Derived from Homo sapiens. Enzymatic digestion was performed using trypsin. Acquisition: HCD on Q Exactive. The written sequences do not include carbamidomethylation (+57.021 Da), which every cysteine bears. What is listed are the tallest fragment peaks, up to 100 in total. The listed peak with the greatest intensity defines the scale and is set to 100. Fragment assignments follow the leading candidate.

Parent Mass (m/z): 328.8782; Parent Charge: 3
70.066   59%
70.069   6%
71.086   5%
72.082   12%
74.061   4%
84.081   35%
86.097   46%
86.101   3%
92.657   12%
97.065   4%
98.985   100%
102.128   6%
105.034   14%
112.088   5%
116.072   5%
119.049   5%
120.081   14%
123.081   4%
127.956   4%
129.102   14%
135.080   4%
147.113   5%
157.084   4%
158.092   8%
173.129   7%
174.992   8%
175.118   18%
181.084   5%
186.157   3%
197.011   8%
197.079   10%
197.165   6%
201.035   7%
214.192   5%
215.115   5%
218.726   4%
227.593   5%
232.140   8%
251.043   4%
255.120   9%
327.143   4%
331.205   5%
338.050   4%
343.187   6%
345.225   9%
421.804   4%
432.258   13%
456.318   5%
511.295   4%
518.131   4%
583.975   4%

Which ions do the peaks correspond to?
175.118 y1; 232.140 y2; 345.225 y3; 432.258 y4; 456.318 b4; 158.092 y1-NH3; 215.115 y2-NH3; 511.295 y5-H2O; 214.192 a2; 70.066 Imm-P; 74.061 Imm-T; 84.081 Imm-K-NH3; 86.097 Imm-L/I; 112.088 Imm-R-NH3

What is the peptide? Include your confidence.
{"KITLPSIGR": "high, 99%"}

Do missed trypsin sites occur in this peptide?
1, after K1.

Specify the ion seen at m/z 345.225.
mz=345.225; ion=y3; description=the last 3 residues (IGR), charge 1+

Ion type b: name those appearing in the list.
b4.